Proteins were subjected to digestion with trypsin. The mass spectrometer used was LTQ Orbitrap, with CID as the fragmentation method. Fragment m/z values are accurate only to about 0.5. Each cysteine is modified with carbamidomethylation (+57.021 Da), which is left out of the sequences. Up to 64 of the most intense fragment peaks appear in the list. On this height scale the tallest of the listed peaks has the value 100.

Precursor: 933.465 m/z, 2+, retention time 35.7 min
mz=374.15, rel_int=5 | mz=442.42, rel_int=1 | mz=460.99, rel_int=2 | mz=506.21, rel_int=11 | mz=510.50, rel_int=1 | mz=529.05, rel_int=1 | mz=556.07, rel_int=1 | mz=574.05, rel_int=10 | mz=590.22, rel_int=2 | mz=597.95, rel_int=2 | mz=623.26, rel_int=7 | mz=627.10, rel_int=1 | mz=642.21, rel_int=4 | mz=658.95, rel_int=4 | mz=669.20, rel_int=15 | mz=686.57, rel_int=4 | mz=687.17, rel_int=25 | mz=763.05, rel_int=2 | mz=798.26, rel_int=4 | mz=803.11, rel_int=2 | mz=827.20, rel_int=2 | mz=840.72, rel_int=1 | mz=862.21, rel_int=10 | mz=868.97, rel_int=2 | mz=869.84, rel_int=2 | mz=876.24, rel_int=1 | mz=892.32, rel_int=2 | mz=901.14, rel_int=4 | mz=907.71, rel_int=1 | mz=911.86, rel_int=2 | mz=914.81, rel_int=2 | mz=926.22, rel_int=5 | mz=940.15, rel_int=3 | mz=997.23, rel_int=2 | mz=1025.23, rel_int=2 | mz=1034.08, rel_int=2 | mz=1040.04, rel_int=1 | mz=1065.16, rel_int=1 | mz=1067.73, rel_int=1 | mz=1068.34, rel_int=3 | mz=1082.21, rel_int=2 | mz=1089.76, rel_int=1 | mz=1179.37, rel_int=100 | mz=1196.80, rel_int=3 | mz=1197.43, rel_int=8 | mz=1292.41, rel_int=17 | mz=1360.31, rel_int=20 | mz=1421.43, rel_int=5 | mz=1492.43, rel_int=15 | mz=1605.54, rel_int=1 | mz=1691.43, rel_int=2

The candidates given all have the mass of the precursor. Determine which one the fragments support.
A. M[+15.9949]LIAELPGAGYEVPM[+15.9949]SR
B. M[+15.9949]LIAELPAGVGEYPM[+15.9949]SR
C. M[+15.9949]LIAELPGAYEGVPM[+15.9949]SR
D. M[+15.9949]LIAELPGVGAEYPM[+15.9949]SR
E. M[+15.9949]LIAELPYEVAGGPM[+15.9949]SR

D, peptide M[+15.9949]LIAELPGVGAEYPM[+15.9949]SR.

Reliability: 99%
Peak assignments: 506.21 -> y4, 798.26 -> y6, 868.97 -> y7, 926.22 -> y8, 1025.23 -> y9, 1082.21 -> y10, 1179.37 -> y11, 1292.41 -> y12, 1421.43 -> y13, 1492.43 -> y14, 374.15 -> b3, 574.05 -> b5, 687.17 -> b6, 940.15 -> b9, 997.23 -> b10, 1068.34 -> b11, 1197.43 -> b12, 1360.31 -> b13, 669.20 -> y5 or b6-H2O